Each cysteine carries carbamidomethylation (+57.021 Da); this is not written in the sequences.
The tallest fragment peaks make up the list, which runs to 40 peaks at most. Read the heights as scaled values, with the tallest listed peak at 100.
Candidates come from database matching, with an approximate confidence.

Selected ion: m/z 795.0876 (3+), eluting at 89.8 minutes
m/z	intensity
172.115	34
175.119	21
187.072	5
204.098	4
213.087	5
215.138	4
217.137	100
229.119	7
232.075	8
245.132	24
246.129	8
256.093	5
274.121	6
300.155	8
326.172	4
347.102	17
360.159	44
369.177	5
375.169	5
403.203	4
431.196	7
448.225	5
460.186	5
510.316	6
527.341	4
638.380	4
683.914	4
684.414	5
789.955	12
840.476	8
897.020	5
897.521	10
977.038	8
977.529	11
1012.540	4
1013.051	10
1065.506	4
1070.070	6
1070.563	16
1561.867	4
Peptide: MLDACLTPDLAAEITLQPVRR 90%
PTMs: only the fixed ones | Explained intensity: 79% | Cleavages seen: 9 of 20 | Measured neutral mass: 2382.241 Da | Stretches of unproven order: M1-L2, P8-D9, L10-Q17, P18-R20
Assignments:
- 175.119: y1
- 187.072: int DA
- 213.087: int PD
- 215.138: int LT
- 217.137: a2
- 229.119: int LD
- 232.075: int AC
- 245.132: b2
- 246.129: int CL-CO
- 274.121: int CL
- 300.155: int LDA
- 326.172: int PDL
- 347.102: int DAC
- 360.159: b3
- 375.169: int CLT
- 403.203: a4
- 431.196: b4
- 460.186: int LDAC
- 510.316: y4-NH3
- 527.341: y4
- 638.380: y5-NH3
- 683.914: y12^2
- 684.414: y12^2 isotope
- 789.955: y14^2
- 840.476: y15^2
- 897.020: y16^2
- 897.521: y16^2 isotope
- 977.038: y17^2
- 1012.540: y18^2
- 1070.070: y19^2
- 1561.867: y14-NH3

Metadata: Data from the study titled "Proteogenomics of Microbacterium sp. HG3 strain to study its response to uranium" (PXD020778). Sample origin: Microbacterium sp. The study examines the proteome of Microbacterium sp. HG3 exposed to 10 µM uranyl nitrate compared with unexposed control cultures. Samples were taken 30 min, 4 h and 24 h after exposure, and spectra were searched against a protein database derived from the strain's complete genome. Sample conditions: strain: HG3. Protease: trypsin. These spectra were measured on Q Exactive HF.